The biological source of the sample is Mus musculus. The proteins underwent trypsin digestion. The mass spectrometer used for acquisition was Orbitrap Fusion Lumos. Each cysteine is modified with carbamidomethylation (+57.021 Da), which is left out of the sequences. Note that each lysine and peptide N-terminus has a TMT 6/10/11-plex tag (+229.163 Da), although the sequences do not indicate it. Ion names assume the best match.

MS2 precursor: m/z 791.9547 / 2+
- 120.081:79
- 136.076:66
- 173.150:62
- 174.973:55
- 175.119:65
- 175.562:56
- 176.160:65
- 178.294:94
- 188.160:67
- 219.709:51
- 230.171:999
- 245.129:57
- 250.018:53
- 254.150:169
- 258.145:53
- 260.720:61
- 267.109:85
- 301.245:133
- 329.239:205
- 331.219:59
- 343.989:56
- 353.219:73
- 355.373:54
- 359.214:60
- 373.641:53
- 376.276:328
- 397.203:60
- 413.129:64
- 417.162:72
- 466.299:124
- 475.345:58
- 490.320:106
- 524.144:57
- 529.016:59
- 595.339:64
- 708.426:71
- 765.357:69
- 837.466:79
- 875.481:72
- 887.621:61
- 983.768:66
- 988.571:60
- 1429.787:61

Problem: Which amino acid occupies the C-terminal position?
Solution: Residue: lysine (K).

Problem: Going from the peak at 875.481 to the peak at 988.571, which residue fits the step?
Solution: The distance between the peaks is 113.090, which fits the residue mass of leucine or isoleucine (L/I), 113.084.

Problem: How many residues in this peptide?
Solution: It contains 9 residues.

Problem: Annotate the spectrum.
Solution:
m/z 376.276: y1
m/z 490.320: y2
m/z 875.481: y5
m/z 988.571: y6
m/z 329.239: b1
m/z 466.299: b2
m/z 595.339: b3
m/z 708.426: b4
m/z 837.466: b5
m/z 301.245: a1
m/z 230.171: tag ion

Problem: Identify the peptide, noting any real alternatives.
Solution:
  VHELEQQNK, 0.99

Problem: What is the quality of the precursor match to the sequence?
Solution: With a calculated m/z of 791.9513, the error comes to +4.3 ppm.

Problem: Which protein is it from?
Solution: Neurofilament light polypeptide (Nefl, P08551), residues 108 to 116.

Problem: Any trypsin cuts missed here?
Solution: Missed sites: 0.